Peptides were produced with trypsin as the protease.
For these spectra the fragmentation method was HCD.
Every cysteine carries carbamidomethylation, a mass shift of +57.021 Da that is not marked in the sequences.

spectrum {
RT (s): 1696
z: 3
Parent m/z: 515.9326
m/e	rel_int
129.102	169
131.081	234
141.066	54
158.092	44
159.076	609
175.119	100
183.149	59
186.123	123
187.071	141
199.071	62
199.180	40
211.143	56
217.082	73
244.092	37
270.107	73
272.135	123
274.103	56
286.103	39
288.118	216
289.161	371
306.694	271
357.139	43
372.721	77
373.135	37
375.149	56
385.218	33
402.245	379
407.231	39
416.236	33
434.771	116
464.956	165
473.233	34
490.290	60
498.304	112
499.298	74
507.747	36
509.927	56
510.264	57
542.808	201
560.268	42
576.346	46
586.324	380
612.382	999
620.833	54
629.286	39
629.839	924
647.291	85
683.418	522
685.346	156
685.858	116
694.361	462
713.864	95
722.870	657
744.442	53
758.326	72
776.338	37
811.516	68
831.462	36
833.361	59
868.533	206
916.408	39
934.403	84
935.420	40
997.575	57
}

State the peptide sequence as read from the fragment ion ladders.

Neutral precursor mass: 1544.776 Da, from m/z 515.9326 at charge 3+.

y series, C-terminal end first, starting from the mass of water plus a proton (19.018):
y1 175.119: +156.101 = R
y? 289.161: +114.042 = possibly N, or G + G
y? 402.245: +113.084 = L/I
y? 612.382: +210.137 = a gap (could be L/I + P, in either order)
y? 683.418: +71.036 = A
y? 811.516: +128.098 = K
y? 868.533: +57.017 = G
y? 997.575: +129.042 = E
Step from the last y ion to MH+: 548.21 = an unassigned stretch

The b ions, taken from the N-terminus, build up from a proton (1.007):
b2 159.076: +158.069 = a gap (could be A + S, or G + T, in either order)
b3 288.118: +129.042 = E
b4 375.149: +87.031 = S
b? 934.403: +559.254 = an unassigned stretch

Across the two ladders, b 375.149 to the complement of y 997.575: 174.07 = possibly S + S

What the steps support is (158.069 Da)ES(174.07 Da)EGKA(210.137 Da)L(114.042 Da)R; they leave the rest open. Leu and Ile weigh the same, so both are written L.

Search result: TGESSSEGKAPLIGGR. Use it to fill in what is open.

The gap of 158.069 is TG, calculated 158.069.
The gap of 174.07 is SS, calculated 174.064.
The gap of 210.137 is PL, calculated 210.137.
The gap of 114.042 is GG, calculated 114.043.
Its calculated mass is 1544.779 Da, and the precursor gives 1544.776.

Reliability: confident, 99%
Explained peaks: a2 at 131.081; b2-H2O at 141.066; y1-NH3 at 158.092; b2 at 159.076; y1 at 175.119; internal PL-CO at 183.149; internal GK at 186.123; internal GE at 187.071; internal ES-H2O at 199.071; internal PL at 211.143; internal ES at 217.082; b3-H2O at 270.107; y3-NH3 at 272.135; internal GES at 274.103; b3 at 288.118; y3 at 289.161; y6++ at 306.694; b4-H2O at 357.139; b4 at 375.149; y4-NH3 at 385.218; y4 at 402.245; y9++ at 434.771; y10-H2O++ at 490.290; y5-NH3 at 498.304; prec-H2O+++ at 509.927; prec-H2O+++ M+1 at 510.264; y11++ at 542.808; y12++ at 586.324; y6 at 612.382; y13-H2O++ at 620.833; y13++ at 629.839; y7 at 683.418; y14++ at 694.361; y15-H2O++ at 713.864; y15++ at 722.870; y8 at 811.516; y9 at 868.533; b10 at 934.403; y10 at 997.575